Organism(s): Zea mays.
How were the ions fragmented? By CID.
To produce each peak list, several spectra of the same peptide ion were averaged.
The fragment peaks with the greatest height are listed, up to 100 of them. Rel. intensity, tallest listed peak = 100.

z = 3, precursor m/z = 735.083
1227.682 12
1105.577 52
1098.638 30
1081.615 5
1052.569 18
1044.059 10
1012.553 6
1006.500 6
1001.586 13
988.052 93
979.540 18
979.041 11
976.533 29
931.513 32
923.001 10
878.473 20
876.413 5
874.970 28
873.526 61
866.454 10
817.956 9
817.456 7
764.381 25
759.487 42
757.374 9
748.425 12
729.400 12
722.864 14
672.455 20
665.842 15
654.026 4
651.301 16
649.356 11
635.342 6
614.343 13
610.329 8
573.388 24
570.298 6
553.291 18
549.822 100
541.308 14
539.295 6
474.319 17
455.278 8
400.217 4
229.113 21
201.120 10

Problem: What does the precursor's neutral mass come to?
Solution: 2202.227 Da, i.e. (m/z − 1.00728) × 3.

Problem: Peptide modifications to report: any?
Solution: None.

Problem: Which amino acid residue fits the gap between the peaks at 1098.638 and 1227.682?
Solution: The spacing comes out at 129.044. That corresponds to glutamate (E), residue mass 129.043.

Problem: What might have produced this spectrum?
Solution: VELIDGHIVEPQNSVVLLTK
Match confidence: 0.99

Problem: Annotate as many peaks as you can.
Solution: 474.319 = y4, 573.388 = y5, 672.455 = y6, 759.487 = y7, 873.526 = y8, 1001.586 = y9, 1098.638 = y10, 549.822 = y10++, 1227.682 = y11, 614.343 = y11++, 817.456 = y15++, 874.970 = y16++, 931.513 = y17++, 988.052 = y18++, 1052.569 = y19++, 229.113 = b2, 455.278 = b4, 570.298 = b5, 764.381 = b7, 976.533 = b9, 1105.577 = b10, 553.291 = b10++, 665.842 = b12++, 722.864 = b13++, 1081.615 = y10-NH3, 541.308 = y10-NH3++, 866.454 = y16-NH3++, 923.001 = y17-NH3++, 979.041 = y18-H2O++, 979.540 = y18-NH3++, 1044.059 = y19-NH3++, 757.374 = b14-H2O++, 201.120 = a2, 729.400 = parent-NH3+++, 400.217 = int. NSVV, 817.956 = y15++ isotope

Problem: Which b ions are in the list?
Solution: b2, b4, b5, b7, b9, b10, b12 and b13.

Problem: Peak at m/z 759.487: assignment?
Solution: m/z 759.487: y7, the last 7 residues (SVVLLTK), charge 1+.

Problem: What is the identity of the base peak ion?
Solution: The ion y10++ gives the peak at m/z 549.822; it corresponds to the last 10 residues (PQNSVVLLTK), charge 2+.

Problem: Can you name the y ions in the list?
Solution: y4, y5, y6, y7, y8, y9, y10, y11, y15, y16, y17, y18 and y19.